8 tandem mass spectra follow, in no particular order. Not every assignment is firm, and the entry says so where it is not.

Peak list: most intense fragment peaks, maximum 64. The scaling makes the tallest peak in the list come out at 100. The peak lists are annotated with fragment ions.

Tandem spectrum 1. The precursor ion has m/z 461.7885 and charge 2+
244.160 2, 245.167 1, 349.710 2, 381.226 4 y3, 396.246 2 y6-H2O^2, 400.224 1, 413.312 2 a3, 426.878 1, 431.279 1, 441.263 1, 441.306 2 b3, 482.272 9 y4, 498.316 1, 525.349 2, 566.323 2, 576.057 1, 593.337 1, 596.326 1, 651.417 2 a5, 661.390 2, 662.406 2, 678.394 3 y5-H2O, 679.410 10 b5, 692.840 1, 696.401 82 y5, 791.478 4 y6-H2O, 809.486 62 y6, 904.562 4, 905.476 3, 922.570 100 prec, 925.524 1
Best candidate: ILK(hib)THPK 0.90

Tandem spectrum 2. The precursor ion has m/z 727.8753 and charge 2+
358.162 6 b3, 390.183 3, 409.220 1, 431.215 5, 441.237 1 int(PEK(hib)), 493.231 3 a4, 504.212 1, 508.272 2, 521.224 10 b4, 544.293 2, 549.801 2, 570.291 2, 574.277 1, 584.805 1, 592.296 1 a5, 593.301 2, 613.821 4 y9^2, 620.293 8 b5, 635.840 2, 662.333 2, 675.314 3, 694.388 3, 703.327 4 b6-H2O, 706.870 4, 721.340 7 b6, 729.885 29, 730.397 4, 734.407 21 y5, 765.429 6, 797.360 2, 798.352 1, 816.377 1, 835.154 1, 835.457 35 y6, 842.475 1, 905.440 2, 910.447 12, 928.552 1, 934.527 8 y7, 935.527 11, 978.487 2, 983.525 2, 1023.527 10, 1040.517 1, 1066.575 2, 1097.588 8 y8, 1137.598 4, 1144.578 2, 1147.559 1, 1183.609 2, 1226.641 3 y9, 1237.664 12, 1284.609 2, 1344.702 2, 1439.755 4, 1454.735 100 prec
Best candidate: VEEYVTPEK(hib)FK 0.65; VEEYVTPEKFK(hib) 0.20
The peaks do not settle the modification site.

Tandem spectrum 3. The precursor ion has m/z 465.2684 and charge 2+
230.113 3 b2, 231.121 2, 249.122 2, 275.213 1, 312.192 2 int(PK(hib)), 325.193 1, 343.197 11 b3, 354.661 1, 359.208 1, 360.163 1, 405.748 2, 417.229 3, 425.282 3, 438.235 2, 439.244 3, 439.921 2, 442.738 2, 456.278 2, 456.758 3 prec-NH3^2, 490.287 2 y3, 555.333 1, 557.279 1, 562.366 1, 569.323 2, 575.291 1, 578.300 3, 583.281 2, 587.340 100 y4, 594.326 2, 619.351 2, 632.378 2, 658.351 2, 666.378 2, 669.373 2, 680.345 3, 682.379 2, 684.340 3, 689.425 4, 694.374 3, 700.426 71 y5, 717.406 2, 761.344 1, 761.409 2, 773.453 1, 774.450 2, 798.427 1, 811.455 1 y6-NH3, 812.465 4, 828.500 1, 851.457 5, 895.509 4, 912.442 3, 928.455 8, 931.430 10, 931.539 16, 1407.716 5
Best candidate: TQIPK(hib)EK 0.70; TQIPKEK(hib) 0.15
The peaks do not settle the modification site.

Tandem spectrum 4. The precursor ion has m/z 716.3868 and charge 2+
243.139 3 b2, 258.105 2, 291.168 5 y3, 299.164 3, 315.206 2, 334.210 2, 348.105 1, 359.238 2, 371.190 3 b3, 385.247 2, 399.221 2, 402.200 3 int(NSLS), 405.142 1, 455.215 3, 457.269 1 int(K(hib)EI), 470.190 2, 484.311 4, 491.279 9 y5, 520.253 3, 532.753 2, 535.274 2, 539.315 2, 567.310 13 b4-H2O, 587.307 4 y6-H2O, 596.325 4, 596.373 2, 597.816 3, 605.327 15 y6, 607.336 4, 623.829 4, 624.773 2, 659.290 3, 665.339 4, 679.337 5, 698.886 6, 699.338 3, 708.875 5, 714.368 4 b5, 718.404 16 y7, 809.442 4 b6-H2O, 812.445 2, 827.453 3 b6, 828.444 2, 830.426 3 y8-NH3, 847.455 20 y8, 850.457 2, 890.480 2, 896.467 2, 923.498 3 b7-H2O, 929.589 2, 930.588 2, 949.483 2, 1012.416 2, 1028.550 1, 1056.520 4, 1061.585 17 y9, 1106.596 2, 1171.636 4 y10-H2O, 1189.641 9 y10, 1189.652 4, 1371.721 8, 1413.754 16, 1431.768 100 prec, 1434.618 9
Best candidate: ELQK(hib)EINSLSGK 0.90

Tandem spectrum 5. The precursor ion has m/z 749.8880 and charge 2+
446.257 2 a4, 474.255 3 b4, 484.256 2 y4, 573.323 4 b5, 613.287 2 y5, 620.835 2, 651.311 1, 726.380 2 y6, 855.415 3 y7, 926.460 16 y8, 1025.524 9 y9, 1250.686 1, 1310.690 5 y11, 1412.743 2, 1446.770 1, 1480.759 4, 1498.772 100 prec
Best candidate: STAK(hib)VAEIEHAEK 0.90

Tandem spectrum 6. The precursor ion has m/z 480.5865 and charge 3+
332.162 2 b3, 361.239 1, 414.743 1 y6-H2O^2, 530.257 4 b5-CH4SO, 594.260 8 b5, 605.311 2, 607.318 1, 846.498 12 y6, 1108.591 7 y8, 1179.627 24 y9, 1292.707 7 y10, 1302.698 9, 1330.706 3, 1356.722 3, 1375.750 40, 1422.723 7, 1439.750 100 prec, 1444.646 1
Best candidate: M(ox)LADFLSKEK(hib)R 0.20; M(ox)LADFLSK(hib)EKR 0.15
The peaks do not settle the modification site.

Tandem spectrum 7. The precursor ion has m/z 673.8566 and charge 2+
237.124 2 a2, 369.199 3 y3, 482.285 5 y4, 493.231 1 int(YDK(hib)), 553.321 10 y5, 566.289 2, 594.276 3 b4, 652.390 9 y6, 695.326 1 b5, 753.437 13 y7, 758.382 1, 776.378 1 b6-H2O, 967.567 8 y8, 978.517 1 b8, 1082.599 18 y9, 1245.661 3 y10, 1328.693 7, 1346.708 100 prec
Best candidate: TYDK(hib)TVALGHR 0.90

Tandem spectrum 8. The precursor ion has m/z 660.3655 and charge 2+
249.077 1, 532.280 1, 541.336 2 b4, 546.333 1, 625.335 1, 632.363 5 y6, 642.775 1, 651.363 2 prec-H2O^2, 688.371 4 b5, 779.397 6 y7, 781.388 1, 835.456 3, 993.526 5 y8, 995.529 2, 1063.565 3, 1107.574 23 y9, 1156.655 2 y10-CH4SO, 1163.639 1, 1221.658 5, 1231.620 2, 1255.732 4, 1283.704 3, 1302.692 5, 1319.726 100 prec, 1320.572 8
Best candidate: VINK(hib)M(ox)SPTSLK 0.40

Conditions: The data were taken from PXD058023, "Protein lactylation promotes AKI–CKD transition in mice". Taxon: Mus musculus. The digest was prepared with trypsin. Acquisition was done on timsTOF Pro. Processing: isotope clusters collapsed and converted to charge 1; other peaks left as measured.